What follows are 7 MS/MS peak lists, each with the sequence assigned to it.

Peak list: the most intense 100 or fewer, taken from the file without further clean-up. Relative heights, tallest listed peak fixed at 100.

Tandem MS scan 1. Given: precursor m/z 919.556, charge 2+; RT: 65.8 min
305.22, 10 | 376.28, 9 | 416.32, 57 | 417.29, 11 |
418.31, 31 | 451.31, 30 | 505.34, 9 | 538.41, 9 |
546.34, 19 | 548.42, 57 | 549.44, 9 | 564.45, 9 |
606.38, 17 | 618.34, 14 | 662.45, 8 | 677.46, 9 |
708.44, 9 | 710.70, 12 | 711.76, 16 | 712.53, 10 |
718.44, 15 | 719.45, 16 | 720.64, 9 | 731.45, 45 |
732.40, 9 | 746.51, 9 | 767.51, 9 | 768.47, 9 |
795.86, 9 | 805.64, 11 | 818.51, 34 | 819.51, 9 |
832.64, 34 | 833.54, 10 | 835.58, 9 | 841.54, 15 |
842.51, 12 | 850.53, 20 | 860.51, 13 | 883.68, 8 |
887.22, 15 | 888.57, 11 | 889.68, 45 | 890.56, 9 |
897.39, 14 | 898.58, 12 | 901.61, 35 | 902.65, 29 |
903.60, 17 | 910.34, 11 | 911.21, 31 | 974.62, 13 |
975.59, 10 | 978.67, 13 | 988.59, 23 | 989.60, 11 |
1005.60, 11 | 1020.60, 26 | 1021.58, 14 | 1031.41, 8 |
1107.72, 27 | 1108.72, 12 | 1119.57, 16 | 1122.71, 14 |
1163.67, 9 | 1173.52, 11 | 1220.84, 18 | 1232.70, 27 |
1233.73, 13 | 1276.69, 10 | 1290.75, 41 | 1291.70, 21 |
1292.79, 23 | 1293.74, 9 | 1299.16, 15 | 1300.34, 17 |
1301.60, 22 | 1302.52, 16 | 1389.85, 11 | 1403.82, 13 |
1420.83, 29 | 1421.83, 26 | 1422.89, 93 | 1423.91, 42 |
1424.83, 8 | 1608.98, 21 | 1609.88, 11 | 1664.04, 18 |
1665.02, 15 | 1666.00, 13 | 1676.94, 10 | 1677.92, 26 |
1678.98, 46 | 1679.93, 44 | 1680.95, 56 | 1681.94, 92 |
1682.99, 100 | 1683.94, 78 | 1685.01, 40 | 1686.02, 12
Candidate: [TMTpro]-IQK[TMTpro]ELSDLQR, probability 99%
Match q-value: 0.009; Protein match: Ubiquitin-conjugating enzyme E2 D1 (UBE2D1, P51668); Position in protein: 6-15
Peak identities: y3 = 416.32, y3 isotope = 417.29, b1 = 418.31, b2 = 546.34, y5 = 618.34, y6 = 731.45, y6 isotope = 732.40, b9^2 = 832.64, y7 = 860.51, b3 = 978.67, b4 = 1107.72, b4 isotope = 1108.72, b5 = 1220.84, y8 = 1292.79, y8 isotope = 1293.74, y9-NH3 = 1403.82, y9 = 1420.83, y9 isotope = 1421.83, b7 = 1422.89, b7 isotope = 1423.91, b9 = 1664.04, b9 isotope = 1665.02

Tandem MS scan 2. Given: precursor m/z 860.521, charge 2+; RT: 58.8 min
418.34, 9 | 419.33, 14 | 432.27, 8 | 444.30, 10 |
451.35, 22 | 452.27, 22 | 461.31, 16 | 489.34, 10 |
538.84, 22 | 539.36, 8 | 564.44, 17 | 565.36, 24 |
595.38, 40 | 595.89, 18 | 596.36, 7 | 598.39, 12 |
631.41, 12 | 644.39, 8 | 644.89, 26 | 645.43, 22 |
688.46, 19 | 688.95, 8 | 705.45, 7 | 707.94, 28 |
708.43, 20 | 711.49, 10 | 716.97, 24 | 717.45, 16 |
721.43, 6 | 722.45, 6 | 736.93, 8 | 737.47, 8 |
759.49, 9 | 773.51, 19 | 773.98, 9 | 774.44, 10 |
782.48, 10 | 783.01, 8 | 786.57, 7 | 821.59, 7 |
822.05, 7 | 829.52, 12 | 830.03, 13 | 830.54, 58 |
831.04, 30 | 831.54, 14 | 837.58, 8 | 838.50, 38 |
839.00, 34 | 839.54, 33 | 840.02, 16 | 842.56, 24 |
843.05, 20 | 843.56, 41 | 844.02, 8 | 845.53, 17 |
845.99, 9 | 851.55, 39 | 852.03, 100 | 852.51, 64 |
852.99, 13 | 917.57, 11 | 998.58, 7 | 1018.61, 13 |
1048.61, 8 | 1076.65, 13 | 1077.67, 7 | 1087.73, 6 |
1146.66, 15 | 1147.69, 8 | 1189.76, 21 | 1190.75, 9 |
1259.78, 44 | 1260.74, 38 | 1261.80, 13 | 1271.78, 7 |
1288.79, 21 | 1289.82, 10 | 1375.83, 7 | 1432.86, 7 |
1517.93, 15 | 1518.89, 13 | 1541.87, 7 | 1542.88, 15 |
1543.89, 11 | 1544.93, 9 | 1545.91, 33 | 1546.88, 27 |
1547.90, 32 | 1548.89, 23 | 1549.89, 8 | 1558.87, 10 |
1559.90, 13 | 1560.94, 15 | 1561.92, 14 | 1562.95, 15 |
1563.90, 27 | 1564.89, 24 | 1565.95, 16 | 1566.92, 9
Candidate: [TMTpro]-RLQTSSVLVSGLR, probability 99%
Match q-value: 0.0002; Protein match: Ubiquitin-like modifier-activating enzyme 1 (UBA1, P22314); Position in protein: 69-81
Peak identities: y4 = 432.27, b1 = 461.31, b8^2 = 595.38, y6 = 644.39, b4-NH3 = 786.57, y8 = 830.54, prec-H2O^2 = 851.55, prec-NH3^2 = 852.51, y9 = 917.57, y10 = 1018.61, b7 = 1076.65, b7 isotope = 1077.67, y11 = 1146.66, y11 isotope = 1147.69, b8 = 1189.76, b8 isotope = 1190.75, y12 = 1259.78, y12 isotope = 1260.74, b9-NH3 = 1271.78, b9 = 1288.79, b9 isotope = 1289.82, b10 = 1375.83, b11 = 1432.86, b12 = 1545.91, b12 isotope = 1546.88

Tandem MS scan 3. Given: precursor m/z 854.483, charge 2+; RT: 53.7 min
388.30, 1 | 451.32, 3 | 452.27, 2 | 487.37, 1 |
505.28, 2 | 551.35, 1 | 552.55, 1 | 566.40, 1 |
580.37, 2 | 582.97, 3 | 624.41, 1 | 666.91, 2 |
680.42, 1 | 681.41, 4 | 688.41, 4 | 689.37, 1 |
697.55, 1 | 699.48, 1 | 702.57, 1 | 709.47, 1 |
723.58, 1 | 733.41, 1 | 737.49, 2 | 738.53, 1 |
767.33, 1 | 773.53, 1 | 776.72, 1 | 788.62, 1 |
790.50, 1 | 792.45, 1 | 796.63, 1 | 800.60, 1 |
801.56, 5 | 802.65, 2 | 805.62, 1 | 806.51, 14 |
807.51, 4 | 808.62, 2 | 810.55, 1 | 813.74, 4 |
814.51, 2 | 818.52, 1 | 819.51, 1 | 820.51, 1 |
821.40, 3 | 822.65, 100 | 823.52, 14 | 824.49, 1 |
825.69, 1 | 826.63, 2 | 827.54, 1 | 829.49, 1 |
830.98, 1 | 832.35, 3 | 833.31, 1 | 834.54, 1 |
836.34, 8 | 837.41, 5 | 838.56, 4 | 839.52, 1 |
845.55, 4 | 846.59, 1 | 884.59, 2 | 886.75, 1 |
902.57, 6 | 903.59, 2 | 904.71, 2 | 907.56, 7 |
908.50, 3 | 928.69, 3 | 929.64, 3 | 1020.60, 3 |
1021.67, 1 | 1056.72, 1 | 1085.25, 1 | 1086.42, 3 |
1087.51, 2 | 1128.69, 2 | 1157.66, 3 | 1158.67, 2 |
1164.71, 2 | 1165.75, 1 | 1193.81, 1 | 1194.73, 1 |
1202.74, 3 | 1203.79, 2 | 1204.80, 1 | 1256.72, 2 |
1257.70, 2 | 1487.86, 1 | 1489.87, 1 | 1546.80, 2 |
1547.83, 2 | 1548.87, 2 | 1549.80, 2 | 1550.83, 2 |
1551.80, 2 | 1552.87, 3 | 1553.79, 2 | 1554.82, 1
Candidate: [TMTpro]-M[Oxidation]VHLTPEEK[TMTpro], probability 99%
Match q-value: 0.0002
Peak identities: y1 = 451.32, y2 = 580.37, b3 = 688.41, b3 isotope = 689.37, b4 = 801.56, b4 isotope = 802.65, y4 = 806.51, y4 isotope = 807.51, prec-H2O^2 = 845.55, b5 = 902.57, b5 isotope = 903.59, y5 = 907.56, y5 isotope = 908.50, y6 = 1020.60, y6 isotope = 1021.67, y7 = 1157.66, y7 isotope = 1158.67, b8 = 1257.70

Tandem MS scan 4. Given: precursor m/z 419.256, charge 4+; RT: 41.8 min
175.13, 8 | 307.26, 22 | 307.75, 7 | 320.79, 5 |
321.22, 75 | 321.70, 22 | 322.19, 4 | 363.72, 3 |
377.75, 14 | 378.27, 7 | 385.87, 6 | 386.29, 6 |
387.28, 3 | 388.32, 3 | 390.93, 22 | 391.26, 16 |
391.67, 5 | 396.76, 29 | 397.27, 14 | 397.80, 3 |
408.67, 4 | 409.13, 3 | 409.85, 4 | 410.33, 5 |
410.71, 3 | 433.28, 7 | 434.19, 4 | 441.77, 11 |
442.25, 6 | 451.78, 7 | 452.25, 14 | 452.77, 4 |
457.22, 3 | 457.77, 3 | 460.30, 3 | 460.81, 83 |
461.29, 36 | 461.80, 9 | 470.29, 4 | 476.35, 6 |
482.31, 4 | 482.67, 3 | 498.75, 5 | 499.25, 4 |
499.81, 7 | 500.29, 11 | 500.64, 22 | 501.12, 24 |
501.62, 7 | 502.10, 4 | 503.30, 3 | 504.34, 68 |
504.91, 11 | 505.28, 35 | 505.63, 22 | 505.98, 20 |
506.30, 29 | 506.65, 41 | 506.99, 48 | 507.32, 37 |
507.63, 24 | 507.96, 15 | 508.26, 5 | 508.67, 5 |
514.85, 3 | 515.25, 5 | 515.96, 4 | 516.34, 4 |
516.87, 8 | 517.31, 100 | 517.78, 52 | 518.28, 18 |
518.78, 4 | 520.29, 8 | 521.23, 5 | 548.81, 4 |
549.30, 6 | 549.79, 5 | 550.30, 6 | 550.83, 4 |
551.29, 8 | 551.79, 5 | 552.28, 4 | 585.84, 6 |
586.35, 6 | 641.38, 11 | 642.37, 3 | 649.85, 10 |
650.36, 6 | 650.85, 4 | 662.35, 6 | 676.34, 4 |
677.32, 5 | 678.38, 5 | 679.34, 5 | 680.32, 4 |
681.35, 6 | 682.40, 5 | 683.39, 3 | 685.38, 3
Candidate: [TMTpro]-AGAHLQGGAK[TMTpro]R, probability 99%
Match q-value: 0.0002; Protein match: Glyceraldehyde-3-phosphate dehydrogenase (GAPDH, P04406); Position in protein: 108-118
Peak identities: y1 = 175.13, b4^2 = 321.22, b5^2 = 377.75, y5^2 = 396.76, b6^2 = 441.77, y6^2 = 460.81, b3 = 504.34, y7^2 = 517.31, b4 = 641.38, b4 isotope = 642.37, y10^2 = 649.85

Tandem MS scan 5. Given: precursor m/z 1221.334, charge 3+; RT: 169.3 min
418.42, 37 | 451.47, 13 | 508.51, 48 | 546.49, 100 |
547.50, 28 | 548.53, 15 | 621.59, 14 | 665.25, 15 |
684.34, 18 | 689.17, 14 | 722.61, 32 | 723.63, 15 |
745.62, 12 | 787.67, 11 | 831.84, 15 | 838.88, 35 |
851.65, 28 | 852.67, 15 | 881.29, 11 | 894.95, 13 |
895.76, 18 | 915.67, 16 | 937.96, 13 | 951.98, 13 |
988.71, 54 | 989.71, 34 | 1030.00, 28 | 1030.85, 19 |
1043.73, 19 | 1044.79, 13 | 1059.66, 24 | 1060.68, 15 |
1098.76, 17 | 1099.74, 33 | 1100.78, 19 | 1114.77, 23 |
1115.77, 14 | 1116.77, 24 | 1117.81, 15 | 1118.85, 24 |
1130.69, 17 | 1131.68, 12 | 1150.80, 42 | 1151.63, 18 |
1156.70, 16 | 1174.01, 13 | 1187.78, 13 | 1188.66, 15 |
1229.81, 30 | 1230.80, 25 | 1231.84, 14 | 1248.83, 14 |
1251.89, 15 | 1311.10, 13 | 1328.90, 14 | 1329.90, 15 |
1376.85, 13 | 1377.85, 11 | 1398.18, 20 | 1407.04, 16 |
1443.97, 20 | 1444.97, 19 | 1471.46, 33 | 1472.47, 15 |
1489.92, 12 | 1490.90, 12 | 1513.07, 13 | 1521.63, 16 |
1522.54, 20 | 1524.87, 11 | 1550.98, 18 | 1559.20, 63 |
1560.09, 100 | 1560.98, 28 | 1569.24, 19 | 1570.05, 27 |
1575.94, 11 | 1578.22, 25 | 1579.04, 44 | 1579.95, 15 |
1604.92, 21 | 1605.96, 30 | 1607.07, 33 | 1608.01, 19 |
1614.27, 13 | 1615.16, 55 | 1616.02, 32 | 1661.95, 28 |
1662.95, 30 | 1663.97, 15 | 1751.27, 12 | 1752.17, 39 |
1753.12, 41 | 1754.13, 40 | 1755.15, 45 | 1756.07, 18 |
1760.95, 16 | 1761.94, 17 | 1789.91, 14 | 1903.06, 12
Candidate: [TMTpro]-IQPGSQQADFLDALIVSMDVIQHETIGK[TMTpro], probability 99%
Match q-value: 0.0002; Protein match: X-ray repair cross-complementing protein 5 (XRCC5, P13010); Position in protein: 98-125
Peak identities: b1 = 418.42, y1 = 451.47, y2 = 508.51, b2 = 546.49, b2 isotope = 547.50, y3 = 621.59, y9^2 = 665.25, y4 = 722.61, y4 isotope = 723.63, b5 = 787.67, y5 = 851.65, y5 isotope = 852.67, y13^2 = 881.29, b6 = 915.67, y14^2 = 937.96, b15^2 = 951.98, y6 = 988.71, y6 isotope = 989.71, y16^2 = 1030.00, b7 = 1043.73, y7-H2O = 1098.76, y7-NH3 = 1099.74, y7-NH3 isotope = 1100.78, b8 = 1114.77, b8 isotope = 1115.77, y7 = 1116.77, y7 isotope = 1117.81, y8 or b9 = 1229.81, y9 = 1328.90, y9 isotope = 1329.90, b10 = 1376.85, b10 isotope = 1377.85, y10 = 1443.97, y10 isotope = 1444.97, b11 = 1489.92, b11 isotope = 1490.90, b25^2 = 1521.63, y26^2 = 1559.20, b26^2 = 1578.22, b12 = 1604.92, y12 = 1661.95, y12 isotope = 1662.95, y13 = 1760.95, y13 isotope = 1761.94

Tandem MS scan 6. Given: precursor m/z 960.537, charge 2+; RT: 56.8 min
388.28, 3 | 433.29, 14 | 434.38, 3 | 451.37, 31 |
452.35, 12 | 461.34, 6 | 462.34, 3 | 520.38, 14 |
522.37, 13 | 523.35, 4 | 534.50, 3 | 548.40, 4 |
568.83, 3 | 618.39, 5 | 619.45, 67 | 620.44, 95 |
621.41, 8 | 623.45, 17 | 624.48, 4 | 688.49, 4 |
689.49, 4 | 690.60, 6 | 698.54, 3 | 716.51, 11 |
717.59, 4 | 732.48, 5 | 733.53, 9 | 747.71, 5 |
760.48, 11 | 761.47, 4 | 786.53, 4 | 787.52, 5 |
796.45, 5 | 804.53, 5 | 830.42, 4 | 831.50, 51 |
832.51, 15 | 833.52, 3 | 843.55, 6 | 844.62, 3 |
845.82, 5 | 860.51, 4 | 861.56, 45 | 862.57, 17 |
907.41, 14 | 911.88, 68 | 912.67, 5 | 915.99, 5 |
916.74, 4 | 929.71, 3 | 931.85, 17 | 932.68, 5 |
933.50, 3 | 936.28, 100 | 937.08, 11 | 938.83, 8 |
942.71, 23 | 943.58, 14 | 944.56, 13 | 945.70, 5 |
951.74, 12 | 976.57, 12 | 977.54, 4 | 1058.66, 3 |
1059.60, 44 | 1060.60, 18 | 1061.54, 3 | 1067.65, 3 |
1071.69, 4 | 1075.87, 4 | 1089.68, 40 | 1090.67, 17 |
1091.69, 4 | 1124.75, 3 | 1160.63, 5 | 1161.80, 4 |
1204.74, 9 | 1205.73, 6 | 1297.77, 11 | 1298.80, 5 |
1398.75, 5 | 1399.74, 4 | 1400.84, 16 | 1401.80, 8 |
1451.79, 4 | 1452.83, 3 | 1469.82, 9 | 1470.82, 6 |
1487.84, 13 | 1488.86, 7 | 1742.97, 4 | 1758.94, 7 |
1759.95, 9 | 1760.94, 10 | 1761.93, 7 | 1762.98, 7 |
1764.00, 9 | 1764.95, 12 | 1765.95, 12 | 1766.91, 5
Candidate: [TMTpro]-QSPVDIDTHTAK[TMTpro], probability 99%
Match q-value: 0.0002; Protein match: Carbonic anhydrase 2 (CA2, P00918); Position in protein: 28-39
Peak identities: b1 = 433.29, y1 = 451.37, y1 isotope = 452.35, b2 = 520.38, y2 = 522.37, y2 isotope = 523.35, y3 = 623.45, y3 isotope = 624.48, a4 = 688.49, b4-H2O = 698.54, b4 = 716.51, b4 isotope = 717.59, y4 = 760.48, y4 isotope = 761.47, b5 = 831.50, b5 isotope = 832.51, y5-H2O = 843.55, y5 = 861.56, y5 isotope = 862.57, prec-H2O^2 = 951.74, y6 = 976.57, y6 isotope = 977.54, b7 = 1059.60, b7 isotope = 1060.60, y7-H2O = 1071.69, y7 = 1089.68, y7 isotope = 1090.67, b8 = 1160.63, b8 isotope = 1161.80, y8 = 1204.74, y8 isotope = 1205.73, b9 = 1297.77, b9 isotope = 1298.80, b10 = 1398.75, b10 isotope = 1399.74, y10 = 1400.84, y10 isotope = 1401.80, b11-H2O = 1451.79, b11 = 1469.82, y11 = 1487.84, y11 isotope = 1488.86

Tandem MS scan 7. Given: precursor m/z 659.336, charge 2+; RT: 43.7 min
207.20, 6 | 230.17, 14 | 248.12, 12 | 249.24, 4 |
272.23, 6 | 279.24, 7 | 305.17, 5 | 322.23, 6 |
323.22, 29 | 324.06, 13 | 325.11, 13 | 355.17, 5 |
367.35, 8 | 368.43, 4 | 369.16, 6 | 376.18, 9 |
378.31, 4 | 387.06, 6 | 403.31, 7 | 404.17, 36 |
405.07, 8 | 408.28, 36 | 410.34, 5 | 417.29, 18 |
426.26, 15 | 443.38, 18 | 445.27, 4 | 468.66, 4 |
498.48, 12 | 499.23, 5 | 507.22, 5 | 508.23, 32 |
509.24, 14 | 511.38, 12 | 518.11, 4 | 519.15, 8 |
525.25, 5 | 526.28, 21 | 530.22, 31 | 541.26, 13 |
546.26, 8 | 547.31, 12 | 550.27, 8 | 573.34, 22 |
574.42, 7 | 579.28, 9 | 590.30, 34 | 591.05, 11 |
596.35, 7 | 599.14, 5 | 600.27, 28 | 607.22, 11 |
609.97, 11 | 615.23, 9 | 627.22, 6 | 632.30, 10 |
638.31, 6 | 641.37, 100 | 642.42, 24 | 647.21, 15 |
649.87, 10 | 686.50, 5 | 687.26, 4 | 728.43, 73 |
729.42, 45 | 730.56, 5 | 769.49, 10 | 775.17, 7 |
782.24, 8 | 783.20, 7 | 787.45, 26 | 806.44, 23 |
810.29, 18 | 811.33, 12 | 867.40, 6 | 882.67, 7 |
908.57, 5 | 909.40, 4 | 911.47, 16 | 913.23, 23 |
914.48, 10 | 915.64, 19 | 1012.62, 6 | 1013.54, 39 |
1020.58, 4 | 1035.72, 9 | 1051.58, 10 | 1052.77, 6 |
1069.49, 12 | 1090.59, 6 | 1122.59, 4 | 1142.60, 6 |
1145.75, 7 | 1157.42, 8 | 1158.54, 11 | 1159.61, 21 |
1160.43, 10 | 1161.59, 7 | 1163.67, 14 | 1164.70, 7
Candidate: [Acetyl]-SHHWGYGK[TMTpro], probability 98%
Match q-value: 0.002
Peak identities: a3 = 376.18, b3 = 404.17, b3 isotope = 405.07, y2 = 508.23, y2 isotope = 509.24, y6^2 = 526.28, b4 = 590.30, b5 = 647.21, y4 = 728.43, y4 isotope = 729.42, b6 = 810.29, b7 = 867.40, y5 = 914.48, y6 = 1051.58, y6 isotope = 1052.77

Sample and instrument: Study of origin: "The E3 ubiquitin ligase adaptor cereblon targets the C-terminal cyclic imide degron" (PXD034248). Derived from Homo sapiens. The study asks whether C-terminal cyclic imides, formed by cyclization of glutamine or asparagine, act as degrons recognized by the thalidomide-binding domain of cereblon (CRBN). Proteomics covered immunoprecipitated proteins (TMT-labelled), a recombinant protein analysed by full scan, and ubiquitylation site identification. Proteins were proteolysed with trypsin. The fragments were produced by CID. Low-resolution MS/MS; allow 0.5 m/z on fragment masses.